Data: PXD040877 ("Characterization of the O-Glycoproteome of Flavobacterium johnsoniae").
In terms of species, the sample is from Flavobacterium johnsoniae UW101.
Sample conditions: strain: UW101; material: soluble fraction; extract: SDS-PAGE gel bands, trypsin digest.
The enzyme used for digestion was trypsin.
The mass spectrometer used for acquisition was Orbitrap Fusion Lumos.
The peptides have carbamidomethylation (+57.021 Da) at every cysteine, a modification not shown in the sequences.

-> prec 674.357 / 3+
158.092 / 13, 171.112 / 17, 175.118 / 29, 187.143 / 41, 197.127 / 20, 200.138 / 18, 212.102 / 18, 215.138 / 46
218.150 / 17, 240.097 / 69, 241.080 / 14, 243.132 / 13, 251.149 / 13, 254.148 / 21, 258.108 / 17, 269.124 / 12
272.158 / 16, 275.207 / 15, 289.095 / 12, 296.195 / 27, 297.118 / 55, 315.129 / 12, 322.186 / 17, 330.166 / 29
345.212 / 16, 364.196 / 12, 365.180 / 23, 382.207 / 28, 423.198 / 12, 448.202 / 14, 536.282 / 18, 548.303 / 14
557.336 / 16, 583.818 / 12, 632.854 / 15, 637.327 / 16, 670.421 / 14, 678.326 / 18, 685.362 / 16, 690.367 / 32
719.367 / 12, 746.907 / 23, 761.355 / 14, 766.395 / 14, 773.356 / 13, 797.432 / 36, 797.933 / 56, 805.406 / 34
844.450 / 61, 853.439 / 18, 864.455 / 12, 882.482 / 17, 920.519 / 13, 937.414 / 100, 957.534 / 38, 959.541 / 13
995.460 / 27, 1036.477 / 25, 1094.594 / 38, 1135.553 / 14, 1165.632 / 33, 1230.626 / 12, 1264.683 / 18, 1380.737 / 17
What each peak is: 240.097 is b2-H2O, 844.450 is y7, 797.933 is y14(2+)+i, 297.118 is b3-H2O, 957.534 is y8, 1094.594 is y9, 797.432 is y14(2+), 1165.632 is y10, 690.367 is y12(2+), 330.166 is TID internal, 746.907 is y13(2+), 254.148 is GIT-H2O internal, 322.186 is AHI internal, 258.108 is b2, 882.482 is y16(2+), 272.158 is GIT internal, 275.207 is y2, 632.854 is y11(2+), 241.080 is b2-NH3, 315.129 is b3, 423.198 is DVAH internal
Peptide matches: {"EQGITIDVAHIYFSTAKK": "99%"}
Modifications: none | Calculated mass: 2020.0629 Da | Matched intensity: 42% | Protein match: sulfate adenylyltransferase (Fjoh_1503, A5FJT5) | Location: 64-81 | Organism: Flavobacterium johnsoniae | Neutral mass: 2020.049 Da | Order not fixed by the main ion series: E1-Q2, Y12-A16